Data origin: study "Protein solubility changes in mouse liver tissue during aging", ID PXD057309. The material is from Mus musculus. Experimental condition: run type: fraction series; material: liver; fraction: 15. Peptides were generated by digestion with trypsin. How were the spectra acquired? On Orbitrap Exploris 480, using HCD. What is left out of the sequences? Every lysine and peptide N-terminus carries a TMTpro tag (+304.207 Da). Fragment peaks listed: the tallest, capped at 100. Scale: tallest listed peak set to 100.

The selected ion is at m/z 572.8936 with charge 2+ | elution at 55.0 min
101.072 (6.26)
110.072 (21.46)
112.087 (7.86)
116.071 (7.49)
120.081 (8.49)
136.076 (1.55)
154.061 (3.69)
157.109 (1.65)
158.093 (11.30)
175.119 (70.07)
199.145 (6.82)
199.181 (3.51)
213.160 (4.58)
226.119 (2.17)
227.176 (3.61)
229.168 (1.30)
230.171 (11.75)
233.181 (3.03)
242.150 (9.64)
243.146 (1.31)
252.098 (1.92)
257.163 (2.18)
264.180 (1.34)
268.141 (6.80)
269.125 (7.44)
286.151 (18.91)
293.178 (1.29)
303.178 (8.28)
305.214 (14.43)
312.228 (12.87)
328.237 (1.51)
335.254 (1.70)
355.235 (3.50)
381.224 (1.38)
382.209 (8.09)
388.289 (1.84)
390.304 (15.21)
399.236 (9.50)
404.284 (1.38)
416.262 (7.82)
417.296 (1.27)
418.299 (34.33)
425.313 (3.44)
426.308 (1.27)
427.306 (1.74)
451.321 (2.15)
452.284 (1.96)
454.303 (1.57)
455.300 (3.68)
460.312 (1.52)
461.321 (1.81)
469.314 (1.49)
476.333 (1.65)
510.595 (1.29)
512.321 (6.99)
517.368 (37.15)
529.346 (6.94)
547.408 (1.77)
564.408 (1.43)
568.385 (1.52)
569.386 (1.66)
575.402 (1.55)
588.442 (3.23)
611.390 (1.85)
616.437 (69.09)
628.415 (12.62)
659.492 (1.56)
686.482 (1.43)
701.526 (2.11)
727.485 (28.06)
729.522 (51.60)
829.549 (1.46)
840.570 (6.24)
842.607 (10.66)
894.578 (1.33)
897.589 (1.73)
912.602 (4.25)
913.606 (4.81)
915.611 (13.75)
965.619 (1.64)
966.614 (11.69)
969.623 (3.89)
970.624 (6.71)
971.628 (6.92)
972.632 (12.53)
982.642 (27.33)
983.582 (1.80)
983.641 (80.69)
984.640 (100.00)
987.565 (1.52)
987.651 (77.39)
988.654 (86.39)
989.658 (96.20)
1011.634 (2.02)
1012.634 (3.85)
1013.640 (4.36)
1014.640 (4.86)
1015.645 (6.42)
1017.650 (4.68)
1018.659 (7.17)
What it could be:
1. IVVLLQR (prob. 0.65)
2. LVVLLQR (prob. 0.35)
These differ only by I and L, which have the same mass.
Measured neutral mass: 1143.773 Da
Peak annotations, taking the likeliest candidate: immonium Q = 101.07; immonium R-17 = 112.09; y_1-18 = 157.11; y_1-17 = 158.09; y_1 = 175.12; y_2-17 = 286.15; y_2 = 303.18; whole tag = 305.21; int VVL = 312.23; int LLQ = 355.24; a_1 = 390.30; y_3-17 = 399.24; y_3 = 416.26; b_1 = 418.30; int VVLL = 425.31; int VLLQ = 454.30; y_4-17 = 512.32; b_2 = 517.37; y_4 = 529.35; a_3 = 588.44; y_5-17 = 611.39; b_3 = 616.44; y_5 = 628.42; a_4 = 701.53; y_6 = 727.49; b_4 = 729.52; b_5 = 842.61